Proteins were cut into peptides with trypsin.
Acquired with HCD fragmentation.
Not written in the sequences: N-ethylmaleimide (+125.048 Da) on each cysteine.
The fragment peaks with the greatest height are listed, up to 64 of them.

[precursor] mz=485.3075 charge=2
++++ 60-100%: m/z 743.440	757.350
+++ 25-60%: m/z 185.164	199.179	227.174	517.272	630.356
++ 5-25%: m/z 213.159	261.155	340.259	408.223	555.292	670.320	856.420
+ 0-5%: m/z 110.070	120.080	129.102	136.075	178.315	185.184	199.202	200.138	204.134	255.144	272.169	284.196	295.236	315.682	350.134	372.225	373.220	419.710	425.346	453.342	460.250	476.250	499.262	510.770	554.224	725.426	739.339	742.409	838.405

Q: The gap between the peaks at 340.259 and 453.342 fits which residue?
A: The gap is 113.083, which matches leucine or isoleucine (L/I), residue mass 113.084.

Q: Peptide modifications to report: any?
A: No modification to report.

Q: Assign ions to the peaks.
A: y2 at 272.169; y3 at 373.220; y4 at 460.250; y5 at 517.272; y6 at 630.356; y6^2 at 315.682; y7 at 743.440; y7^2 at 372.225; b2 at 227.174; b3 at 340.259; b4 at 453.342; y2-17 at 255.144; y5-18 at 499.262; y7-18 at 725.426; a2 at 199.179; a4 at 425.346; internal-LLG at 284.196

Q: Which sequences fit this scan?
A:
  LILLGSTPR: 99%
Likely co-fragmented peptide: LVSDFFGGK, 2+, precursor 485.26. Ions: y2 at 204.134; b2 at 213.159; y3 at 261.155; y4 at 408.223; y5 at 555.292; y6 at 670.320; y7 at 757.350; y8 at 856.420